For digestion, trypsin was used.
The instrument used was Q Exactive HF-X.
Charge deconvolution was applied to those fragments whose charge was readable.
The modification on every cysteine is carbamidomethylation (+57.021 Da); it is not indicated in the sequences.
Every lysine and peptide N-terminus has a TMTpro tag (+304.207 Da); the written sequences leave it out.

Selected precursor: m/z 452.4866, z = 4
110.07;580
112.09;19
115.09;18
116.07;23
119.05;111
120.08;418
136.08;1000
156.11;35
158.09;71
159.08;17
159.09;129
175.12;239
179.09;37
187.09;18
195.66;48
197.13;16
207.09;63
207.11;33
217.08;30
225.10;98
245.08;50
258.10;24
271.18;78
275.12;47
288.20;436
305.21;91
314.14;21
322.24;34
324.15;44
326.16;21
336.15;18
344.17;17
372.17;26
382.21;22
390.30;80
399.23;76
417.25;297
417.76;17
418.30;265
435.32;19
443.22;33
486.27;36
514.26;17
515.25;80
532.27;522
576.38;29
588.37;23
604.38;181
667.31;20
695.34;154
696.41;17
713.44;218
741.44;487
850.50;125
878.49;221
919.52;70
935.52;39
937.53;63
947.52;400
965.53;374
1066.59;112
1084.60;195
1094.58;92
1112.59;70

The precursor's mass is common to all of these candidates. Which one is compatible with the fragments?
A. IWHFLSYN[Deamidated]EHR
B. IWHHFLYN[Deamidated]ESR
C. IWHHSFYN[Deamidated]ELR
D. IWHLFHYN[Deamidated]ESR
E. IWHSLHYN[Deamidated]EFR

C, sequence IWHHSFYN[Deamidated]ELR.

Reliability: confident, 99%
Peak identities: 110.07 Imm-H; 112.09 Imm-R-NH3; 120.08 Imm-F; 136.08 Imm-Y; 158.09 y1-NH3; 159.09 Imm-W; 175.12 y1; 207.09 int. HS-H2O; 217.08 int. N[Deamidated]E-CO; 225.10 int. HS; 245.08 int. N[Deamidated]E; 271.18 y2-NH3; 275.12 int. HH; 288.20 y2; 305.21 cleaved tag; 324.15 int. WH; 372.17 int. HSF; 390.30 a1; 399.23 y3-H2O; 417.25 y3; 418.30 b1; 514.26 y4-H2O; 515.25 y4-NH3; 532.27 y4; 576.38 a2; 604.38 b2; 695.34 y5; 713.44 a3; 741.44 b3; 850.50 a4; 878.49 b4; 937.53 a5; 947.52 b5-H2O; 965.53 b5; 1084.60 a6; 1094.58 b6-H2O; 1112.59 b6